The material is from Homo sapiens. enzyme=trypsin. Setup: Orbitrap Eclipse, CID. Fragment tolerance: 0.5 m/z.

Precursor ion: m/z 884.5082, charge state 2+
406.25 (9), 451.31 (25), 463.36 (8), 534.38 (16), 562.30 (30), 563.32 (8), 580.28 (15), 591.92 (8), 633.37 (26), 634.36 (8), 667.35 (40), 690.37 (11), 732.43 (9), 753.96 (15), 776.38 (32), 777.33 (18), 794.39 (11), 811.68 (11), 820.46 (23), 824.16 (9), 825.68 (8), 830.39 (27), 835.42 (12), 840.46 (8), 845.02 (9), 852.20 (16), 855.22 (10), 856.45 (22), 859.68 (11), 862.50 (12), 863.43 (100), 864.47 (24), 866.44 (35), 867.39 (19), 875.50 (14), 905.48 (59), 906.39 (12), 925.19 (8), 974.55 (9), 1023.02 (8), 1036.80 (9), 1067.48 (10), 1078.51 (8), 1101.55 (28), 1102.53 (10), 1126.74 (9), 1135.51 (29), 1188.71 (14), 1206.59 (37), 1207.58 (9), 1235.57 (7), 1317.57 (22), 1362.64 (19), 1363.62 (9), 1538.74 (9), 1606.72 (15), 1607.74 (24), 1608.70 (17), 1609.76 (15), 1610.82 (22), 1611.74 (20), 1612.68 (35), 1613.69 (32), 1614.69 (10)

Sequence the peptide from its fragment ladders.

Taking the precursor at m/z 884.5082 with its charge of 2+, we get a neutral mass of 1767.002 Da.

Starting from water plus a proton (19.018), the y series reads from the C-terminus:
y1 451.31: +432.29 = K(+304.21)
y2 580.28: +128.97 = E
y3 667.35: +87.07 = S
y5 863.43: +196.08 = a gap consistent with P + V
y7 1078.51: +215.08 = a gap consistent with N + T, or Q + S
y8 1135.51: +57.00 = G
y9 1206.59: +71.08 = A
y 1362.64: +156.05 = a gap consistent with R, or G + V
Step from the final y ion to the whole peptide (MH+): 405.37 = T with the terminal +304.21

b series, reading in from the N-terminus, initial value a proton (1.007):
b1 406.25: +405.24 = T with the terminal +304.21
b2 463.36: +57.11 = G
b3 562.30: +98.94 = V
b4 633.37: +71.07 = A
b5 690.37: +57.00 = G
b7 905.48: +215.11 = a gap consistent with N + T, or Q + S
b9 1101.55: +196.07 = a gap consistent with P + V
b11 1317.57: +216.02 = a gap consistent with D + T, or E + S
Delta (MH+ - H2O - last b): 432.43 = K(+304.21)

So far the sequence reads [TMTpro]-TGVAG[215.11 Da][196.07 Da]SEK[TMTpro], with masses in place of the unread parts.

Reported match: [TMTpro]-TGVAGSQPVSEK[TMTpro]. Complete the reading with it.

Gap 215.11 -> SQ (215.091)
Gap 196.07 -> PV (196.121)
Total: 1767.002 Da calculated, 1767.002 Da from the precursor.

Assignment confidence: 0.99
What each peak is: b1 (406.25) | y1 (451.31) | b2 (463.36) | a3 (534.38) | b3 (562.30) | y2 (580.28) | b4 (633.37) | b4 isotope (634.36) | y3 (667.35) | b5 (690.37) | y5 (863.43) | y5 isotope (864.47) | precursor-H2O 2+ (875.50) | b7 (905.48) | b7 isotope (906.39) | y7 (1078.51) | b9 (1101.55) | b9 isotope (1102.53) | y8 (1135.51) | y9 (1206.59) | y9 isotope (1207.58) | b11 (1317.57) | y11 (1362.64) | y11 isotope (1363.62)